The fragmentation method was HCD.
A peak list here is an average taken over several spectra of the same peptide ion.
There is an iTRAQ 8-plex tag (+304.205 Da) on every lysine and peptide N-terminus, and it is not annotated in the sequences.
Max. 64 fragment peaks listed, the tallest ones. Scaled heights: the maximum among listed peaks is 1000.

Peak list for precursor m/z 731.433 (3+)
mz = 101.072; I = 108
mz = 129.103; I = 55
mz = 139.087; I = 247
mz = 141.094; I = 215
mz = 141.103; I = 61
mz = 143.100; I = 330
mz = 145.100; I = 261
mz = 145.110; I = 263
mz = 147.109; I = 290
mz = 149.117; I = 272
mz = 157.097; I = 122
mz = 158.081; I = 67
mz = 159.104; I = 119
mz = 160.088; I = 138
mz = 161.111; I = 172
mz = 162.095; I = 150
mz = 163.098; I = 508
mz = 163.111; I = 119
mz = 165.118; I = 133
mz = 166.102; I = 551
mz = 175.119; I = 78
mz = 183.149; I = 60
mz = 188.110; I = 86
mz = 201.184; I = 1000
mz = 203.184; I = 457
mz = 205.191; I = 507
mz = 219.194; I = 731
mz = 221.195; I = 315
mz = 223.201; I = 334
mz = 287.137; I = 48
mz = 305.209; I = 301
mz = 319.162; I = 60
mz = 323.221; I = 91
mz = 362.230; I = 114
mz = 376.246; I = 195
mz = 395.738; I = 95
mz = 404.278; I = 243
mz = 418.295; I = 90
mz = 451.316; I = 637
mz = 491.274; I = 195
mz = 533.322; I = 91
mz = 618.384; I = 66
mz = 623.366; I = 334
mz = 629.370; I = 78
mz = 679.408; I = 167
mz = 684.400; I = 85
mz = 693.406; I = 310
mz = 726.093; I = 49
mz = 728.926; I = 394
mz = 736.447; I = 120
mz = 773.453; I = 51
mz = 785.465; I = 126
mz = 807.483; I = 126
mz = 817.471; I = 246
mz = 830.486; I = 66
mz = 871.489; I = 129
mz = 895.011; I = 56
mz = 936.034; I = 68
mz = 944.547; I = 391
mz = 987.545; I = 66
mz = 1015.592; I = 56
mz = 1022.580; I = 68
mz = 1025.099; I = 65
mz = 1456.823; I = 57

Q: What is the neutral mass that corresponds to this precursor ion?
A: 2191.277 Da, found by subtracting 1.00728 from the m/z and multiplying the difference by 3.

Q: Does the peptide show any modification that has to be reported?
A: Negative.

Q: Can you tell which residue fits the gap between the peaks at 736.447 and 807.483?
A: Gap: 71.036 | Match: alanine (A) | Residue mass: 71.037

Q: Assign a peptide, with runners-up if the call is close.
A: {"VETRPIVASQAIGDK": "almost certain, 99%"}

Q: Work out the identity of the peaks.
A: 451.316: y1 | 623.366: y3 | 736.447: y4 | 807.483: y5 | 1022.580: y7 | 830.486: y13^2 | 895.011: y14^2 | 404.278: b1 | 533.322: b2 | 395.738: b4^2 | 629.370: b9^2 | 693.406: b10^2 | 1456.823: b11 | 728.926: b11^2 | 785.465: b12^2 | 871.489: b14^2 | 773.453: b4-NH3 | 684.400: b10-H2O^2 | 287.137: int. ASQ | 101.072: imm(Q) | 305.209: cleaved tag

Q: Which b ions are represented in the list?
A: b1, b2, b4, b9, b10, b11, b12 and b14.

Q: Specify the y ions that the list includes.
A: y1, y3, y4, y5, y7, y13 and y14.

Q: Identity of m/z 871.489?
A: m/z 871.489 is labelled b14^2, which refers to the first 14 residues (VETRPIVASQAIGD), charge 2+.